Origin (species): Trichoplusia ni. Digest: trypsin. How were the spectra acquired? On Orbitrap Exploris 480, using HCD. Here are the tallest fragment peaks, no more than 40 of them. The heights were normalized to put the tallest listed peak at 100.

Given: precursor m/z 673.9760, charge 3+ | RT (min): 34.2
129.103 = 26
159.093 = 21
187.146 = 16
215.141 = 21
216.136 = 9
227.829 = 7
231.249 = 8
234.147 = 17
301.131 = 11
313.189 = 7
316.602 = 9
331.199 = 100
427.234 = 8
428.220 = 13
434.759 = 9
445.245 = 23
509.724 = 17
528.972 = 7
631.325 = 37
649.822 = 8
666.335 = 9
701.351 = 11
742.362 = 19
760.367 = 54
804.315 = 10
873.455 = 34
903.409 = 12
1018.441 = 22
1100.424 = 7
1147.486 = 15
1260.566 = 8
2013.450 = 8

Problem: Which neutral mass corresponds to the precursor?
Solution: Result 2018.906 Da; calc: (m/z − 1.00728) × 3.

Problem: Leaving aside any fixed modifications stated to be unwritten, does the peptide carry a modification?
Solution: No, nothing to report.

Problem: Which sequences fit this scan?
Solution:
1) LTKQDDSDDELEWNPSK (confidence 0.99)

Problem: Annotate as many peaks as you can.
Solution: 129.103 -> y1-H2O, 159.093 -> imm. W, 187.146 -> a2, 215.141 -> b2, 216.136 -> y2-H2O, 234.147 -> y2, 301.131 -> int WN, 313.189 -> y3-H2O, 331.199 -> y3, 427.234 -> y4-H2O, 428.220 -> y4-NH3, 445.245 -> y4, 509.724 -> b9++, 631.325 -> y5, 701.351 -> b6, 742.362 -> y6-H2O, 760.367 -> y6, 873.455 -> y7, 903.409 -> b8, 1018.441 -> b9, 1147.486 -> b10, 1260.566 -> b11

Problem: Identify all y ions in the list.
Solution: y2, y3, y4, y5, y6 and y7.

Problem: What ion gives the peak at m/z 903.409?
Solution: Ion: b8. m/z: 903.409. Corresponds to the first 8 residues (LTKQDDSD), charge 1+.